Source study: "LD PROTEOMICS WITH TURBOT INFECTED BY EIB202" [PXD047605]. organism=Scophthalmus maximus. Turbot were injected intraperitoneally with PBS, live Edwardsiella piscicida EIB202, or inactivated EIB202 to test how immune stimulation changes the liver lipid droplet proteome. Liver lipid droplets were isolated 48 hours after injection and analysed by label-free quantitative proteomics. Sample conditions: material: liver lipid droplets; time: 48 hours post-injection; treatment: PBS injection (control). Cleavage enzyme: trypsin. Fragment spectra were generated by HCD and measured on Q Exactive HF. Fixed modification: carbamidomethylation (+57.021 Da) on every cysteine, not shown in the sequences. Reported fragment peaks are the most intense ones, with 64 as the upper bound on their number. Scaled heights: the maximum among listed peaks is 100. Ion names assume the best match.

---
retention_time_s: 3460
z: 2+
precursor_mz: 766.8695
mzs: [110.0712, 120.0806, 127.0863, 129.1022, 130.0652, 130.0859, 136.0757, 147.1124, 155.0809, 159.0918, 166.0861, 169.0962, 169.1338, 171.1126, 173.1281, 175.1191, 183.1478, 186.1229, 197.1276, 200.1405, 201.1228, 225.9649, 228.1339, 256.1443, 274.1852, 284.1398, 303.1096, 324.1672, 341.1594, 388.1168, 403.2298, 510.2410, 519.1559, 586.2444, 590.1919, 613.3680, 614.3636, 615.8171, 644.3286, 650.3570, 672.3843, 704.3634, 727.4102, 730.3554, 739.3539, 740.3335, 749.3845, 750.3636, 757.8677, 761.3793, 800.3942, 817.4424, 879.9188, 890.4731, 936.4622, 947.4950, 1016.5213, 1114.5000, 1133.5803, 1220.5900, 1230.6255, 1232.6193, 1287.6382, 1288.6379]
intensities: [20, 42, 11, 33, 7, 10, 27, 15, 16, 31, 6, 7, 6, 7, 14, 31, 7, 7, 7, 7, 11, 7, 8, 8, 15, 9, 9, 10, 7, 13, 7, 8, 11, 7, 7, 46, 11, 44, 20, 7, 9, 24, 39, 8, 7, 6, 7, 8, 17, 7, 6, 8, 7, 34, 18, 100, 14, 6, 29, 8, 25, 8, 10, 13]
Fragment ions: {"127.09": "internal GP-CO", "136.08": "Imm-Y", "155.08": "internal GP", "159.09": "Imm-W", "175.12": "y1", "256.14": "internal PW-CO", "274.19": "y2", "284.14": "internal PW", "303.11": "b4", "341.16": "internal GPW", "403.23": "y3", "586.24": "b6", "613.37": "y5", "615.82": "y10²⁺", "644.33": "y11²⁺", "727.41": "y6", "757.87": "parent-H2O²⁺", "890.47": "y7", "947.50": "y8", "1133.58": "y9", "1230.63": "y10", "1287.64": "y11", "1288.64": "y11 M+1"}
Match: GGMGPWGYNPLEVR (prob. 99%)
Mods: none | Molecular formula: C69H101N19O19S | Cleavages seen: 10 of 13 | From protein: Iodothyronine deiodinase (dio1, A0A2U9C2Z6) | Position in protein: 99-112 | Species: Scophthalmus maximus